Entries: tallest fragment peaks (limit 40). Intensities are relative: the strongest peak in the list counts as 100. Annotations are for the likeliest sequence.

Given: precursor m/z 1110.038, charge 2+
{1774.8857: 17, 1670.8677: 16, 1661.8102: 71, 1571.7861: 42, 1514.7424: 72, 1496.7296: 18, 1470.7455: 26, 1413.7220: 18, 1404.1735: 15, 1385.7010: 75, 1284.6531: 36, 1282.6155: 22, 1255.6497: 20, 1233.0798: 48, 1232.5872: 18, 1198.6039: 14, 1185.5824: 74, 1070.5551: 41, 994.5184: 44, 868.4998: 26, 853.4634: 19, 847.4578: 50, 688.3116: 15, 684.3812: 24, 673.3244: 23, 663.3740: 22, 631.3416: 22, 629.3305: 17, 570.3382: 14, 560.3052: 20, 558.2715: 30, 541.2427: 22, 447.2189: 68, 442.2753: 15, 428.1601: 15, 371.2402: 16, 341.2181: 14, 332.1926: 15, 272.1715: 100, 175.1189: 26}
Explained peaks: 175.1189 = y1 +R; 272.1715 = y2 +P; 371.2402 = y3 +V; 442.2753 = y4 +A; 570.3382 = y5 +Q; 684.3812 = y6 +N; 868.4998 = y8 +AL; 1070.5551 = y10 +SD; 1185.5824 = y11 +D; 1284.6531 = y12 +V; 1385.7010 = y13 +T; 1514.7424 = y14 +Q[Deamidated]; 1661.8102 = y15 +F; 1774.8857 = y16 +L; 558.2715 = b6; 1496.7296 = y14-H2O; 428.1601 = b5-NH3; 541.2427 = b6-NH3; 688.3116 = b7-NH3
Proposed peptides:
- AAGMNLFQ[Deamidated]TVDSDALNQAVPR: 99%
Calculated mass: 2218.0688 Da
Explained intensity: 56%
Bonds covered: 14 of 20
Observed mass: 2218.061 Da
Residues the ladder does not order: A1-N5, S12-D13, A14-L15

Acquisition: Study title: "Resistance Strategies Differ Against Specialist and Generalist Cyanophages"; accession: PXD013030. The sample: organism: Synechococcus; treatment: uninfected. The protease here was trypsin. Fragmentation: HCD; instrument: Q Exactive.